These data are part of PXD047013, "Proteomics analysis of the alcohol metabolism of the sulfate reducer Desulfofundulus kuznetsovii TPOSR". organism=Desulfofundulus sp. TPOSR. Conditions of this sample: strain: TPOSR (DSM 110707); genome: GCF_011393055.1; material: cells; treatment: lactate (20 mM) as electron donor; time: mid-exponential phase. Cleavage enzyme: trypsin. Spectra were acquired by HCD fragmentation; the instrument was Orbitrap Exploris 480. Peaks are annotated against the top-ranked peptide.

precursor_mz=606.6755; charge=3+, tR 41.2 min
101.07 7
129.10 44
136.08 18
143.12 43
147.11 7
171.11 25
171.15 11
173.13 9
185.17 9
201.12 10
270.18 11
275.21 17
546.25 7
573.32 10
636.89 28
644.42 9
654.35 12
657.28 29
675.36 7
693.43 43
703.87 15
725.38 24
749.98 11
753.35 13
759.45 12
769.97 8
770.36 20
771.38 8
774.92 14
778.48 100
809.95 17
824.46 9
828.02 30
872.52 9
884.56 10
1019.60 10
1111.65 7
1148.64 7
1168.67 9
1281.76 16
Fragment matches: {"129.10": "y1-18", "143.12": "a2", "147.11": "y1", "171.11": "b2", "270.18": "b3", "644.42": "y5", "725.38": "y12^2", "759.45": "y6", "774.92": "y13^2", "824.46": "y14^2", "872.52": "y7", "1019.60": "y8", "1148.64": "y9"}
ID: AVVVTAEEFIDIVREK
Match confidence: 0.99
Molecular formula: C82H136N20O26 | Precursor mass error: +6.2 ppm | Bonds covered: 9 of 15 | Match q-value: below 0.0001 | Observed mass: 1817.005 Da | Residues the ladder does not order: A1-V2, T5-E7, I12-E15